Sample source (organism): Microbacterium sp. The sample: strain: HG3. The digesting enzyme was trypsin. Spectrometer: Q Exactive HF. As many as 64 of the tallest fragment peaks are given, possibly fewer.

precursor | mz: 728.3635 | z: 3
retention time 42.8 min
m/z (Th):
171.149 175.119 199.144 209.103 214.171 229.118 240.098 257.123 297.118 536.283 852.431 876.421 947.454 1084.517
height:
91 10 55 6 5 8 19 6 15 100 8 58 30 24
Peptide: VVEQGATSDVLHAPQDPYTR
Estimated confidence: 0.90
Chemical formula: C94H147N27O33 | Monoisotopic mass: 2182.0655 Da | Mass error: +1.5 ppm | Cleavages seen: 6 of 19
Annotated peaks: 171.149 (a2+); 175.119 (y1+); 199.144 (b2+); 209.103 (internal-HA); 229.118 (internal-VE); 257.123 (internal-QGA); 536.283 (y4+); 876.421 (y7+); 947.454 (y8+); 1084.517 (y9+)